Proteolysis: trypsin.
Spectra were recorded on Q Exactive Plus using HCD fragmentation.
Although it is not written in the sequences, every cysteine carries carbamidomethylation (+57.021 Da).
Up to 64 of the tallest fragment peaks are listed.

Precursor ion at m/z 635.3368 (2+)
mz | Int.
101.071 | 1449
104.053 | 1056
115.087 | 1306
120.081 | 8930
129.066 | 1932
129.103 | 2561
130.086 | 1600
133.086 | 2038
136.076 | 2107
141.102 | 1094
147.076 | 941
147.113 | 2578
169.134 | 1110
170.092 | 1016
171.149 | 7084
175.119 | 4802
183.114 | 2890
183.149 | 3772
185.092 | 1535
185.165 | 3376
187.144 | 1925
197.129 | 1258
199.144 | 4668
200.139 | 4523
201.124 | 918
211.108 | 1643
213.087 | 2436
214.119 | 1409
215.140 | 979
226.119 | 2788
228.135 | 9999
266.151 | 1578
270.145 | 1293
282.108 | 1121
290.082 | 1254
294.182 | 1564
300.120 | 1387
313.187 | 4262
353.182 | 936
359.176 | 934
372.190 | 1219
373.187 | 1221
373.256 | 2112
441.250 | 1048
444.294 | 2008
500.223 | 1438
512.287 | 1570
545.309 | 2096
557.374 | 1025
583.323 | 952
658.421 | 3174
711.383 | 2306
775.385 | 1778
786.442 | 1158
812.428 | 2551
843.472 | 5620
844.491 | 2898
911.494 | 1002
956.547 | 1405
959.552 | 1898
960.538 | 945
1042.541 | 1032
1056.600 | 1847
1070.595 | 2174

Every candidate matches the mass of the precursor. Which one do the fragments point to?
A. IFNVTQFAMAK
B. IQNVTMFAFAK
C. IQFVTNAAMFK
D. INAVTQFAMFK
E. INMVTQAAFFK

Answer E: INMVTQAAFFK.

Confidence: 0.99
Peak labels: b2 228.135 | imm F 120.081 | a2 200.139 | y1 147.113 | y1-18 129.103 | y7 812.428 | y6 711.383 | b2-17 211.108 | y1-17 130.086 | y4 512.287 | y2 294.182 | imm Q 101.071 | internal TQAA 372.190 | imm M 104.053 | y3 441.250 | y9 1042.541 | y8 911.494 | y5 583.323 | b3 359.176